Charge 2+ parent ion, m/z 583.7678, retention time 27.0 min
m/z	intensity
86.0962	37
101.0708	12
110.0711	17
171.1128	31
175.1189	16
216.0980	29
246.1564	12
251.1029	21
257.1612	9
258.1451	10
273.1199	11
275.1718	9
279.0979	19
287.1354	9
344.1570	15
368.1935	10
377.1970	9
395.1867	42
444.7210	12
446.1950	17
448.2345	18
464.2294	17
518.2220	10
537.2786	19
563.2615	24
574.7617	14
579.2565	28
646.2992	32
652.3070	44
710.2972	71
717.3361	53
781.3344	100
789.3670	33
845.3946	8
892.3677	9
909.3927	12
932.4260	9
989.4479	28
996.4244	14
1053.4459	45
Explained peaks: y1 +R = 175.12 | y2 +A = 246.16 | y3 +M = 377.20 | y4 +A = 448.23 | y5 +D = 563.26 | y6 +M[Oxidation] = 710.30 | y7 +A = 781.33 | y8 +Q = 909.39 | y9 +S = 996.42 | y10 +G = 1053.45 | b2 +IG = 171.11 | b3 +S = 258.15 | y6-CH4SO = 646.30 | y7-CH4SO = 717.34 | y8-CH4SO = 845.39 | y8-NH3 = 892.37 | y8-H2O 2+ = 446.20 | y9-CH4SO = 932.43 | y10-CH4SO = 989.45 | y10-H2O 2+ = 518.22 | b4-H2O = 368.19 | precursor-H2O 2+ = 574.76 | internal SQ = 216.10 | internal GSQ = 273.12 | internal SQA = 287.14 | internal GSQA = 344.16 | imm(L/I) = 86.10 | imm(Q) = 101.07
Candidate sequences:
* IGSQAM[Oxidation]DAMAR (confidence 0.85)
* IGSQAMDAM[Oxidation]AR (confidence 0.15)
Calculated monoisotopic mass: 1165.5220 Da; Share of listed intensity explained: 71%; Organism: Prevotella intermedia; Observed mass: 1165.521 Da

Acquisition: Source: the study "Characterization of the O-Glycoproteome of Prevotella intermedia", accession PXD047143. Source organism: Prevotella intermedia ATCC 25611 = DSM 20706. Conditions of this sample: strain: ATCC 25611. The proteins were cleaved with trypsin. Data acquired on Orbitrap Fusion Lumos.